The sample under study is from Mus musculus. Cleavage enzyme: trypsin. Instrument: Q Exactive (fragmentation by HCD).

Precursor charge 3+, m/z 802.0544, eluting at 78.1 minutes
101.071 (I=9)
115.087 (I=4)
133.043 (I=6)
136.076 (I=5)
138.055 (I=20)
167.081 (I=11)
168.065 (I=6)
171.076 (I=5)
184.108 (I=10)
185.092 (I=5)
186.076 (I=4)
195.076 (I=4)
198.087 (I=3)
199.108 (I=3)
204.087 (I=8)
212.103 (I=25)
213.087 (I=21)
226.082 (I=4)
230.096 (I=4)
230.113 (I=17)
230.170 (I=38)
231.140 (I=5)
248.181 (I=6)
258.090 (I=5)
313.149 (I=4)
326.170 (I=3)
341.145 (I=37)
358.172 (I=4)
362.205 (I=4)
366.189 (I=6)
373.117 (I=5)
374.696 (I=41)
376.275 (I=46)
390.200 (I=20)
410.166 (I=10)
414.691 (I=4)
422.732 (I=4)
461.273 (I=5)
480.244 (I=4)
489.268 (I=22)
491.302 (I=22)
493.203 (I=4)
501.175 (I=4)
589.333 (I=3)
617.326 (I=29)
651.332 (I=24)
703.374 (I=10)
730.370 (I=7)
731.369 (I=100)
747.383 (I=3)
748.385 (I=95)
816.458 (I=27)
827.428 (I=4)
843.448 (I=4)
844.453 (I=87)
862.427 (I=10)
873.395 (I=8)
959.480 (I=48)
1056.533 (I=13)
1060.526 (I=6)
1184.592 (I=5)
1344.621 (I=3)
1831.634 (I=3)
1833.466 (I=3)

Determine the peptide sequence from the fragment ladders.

With a charge of 3+, the precursor at m/z 802.0544 amounts to 2403.141 Da as a neutral molecule.

In the y series, reading runs from the C-terminus and begins at water plus a proton (19.018):
y1 376.275: +357.257 = K(+229.16)
y2 491.302: +115.027 = D
y3 651.332: +160.030 = C(+57.02)
y4 748.385: +97.053 = P
y5 862.427: +114.042 = N
y6 959.480: +97.053 = P
y7 1060.526: +101.046 = T
Interval from the last y ion to the full peptide (MH+): 1343.62 = a stretch of undetermined residues

For the b series, read from the N-terminus and start from a proton (1.007):
b1 390.200: +389.193 = C(+57.02) with the terminal +229.16
b2 489.268: +99.068 = V
b3 617.326: +128.058 = Q
b4 731.369: +114.043 = N
b5 844.453: +113.084 = L/I
b7 1056.533: +212.080 = a gap (could be D + P, in either order)
b8 1184.592: +128.059 = Q
b9 1344.621: +160.029 = C(+57.02)

These steps get as far as (+229.16)-C(+57.02)VQNL(212.080 Da)QC(+57.02)TPNPC(+57.02)DK(+229.16), leaving the gaps open. Read L as L or I.

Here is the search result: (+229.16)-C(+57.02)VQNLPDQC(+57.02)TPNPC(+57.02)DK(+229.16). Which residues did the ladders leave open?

PD weighs 212.080, for the gap of 212.080.
The whole peptide comes to 2403.139 Da, against 2403.141 measured.

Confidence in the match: firm
Labelled peaks:
ion	m/z
y1	376.275
y2	491.302
y3	651.332
y3^2	326.170
y4	748.385
y4^2	374.696
y5	862.427
y6	959.480
y6^2	480.244
y7	1060.526
b1	390.200
b2	489.268
b3	617.326
b4	731.369
b5	844.453
b7	1056.533
b8	1184.592
b9	1344.621
y4-H2O	730.370
b5-NH3	827.428
a1	362.205
a2	461.273
a3	589.333
a4	703.374
a5	816.458
int(PN-CO)	184.108
int(PD-CO)	185.092
int(TP)	199.108
int(PN)	212.103
int(PD)	213.087
int(PC(+57.02)-CO)	230.096
int(PC(+57.02))	258.090
int(TPN)	313.149
int(PDQ)	341.145
int(PC(+57.02)D)	373.117
int(PDQC(+57.02))	501.175
imm Q	101.071
imm C(cam)	133.043
tag ion	230.170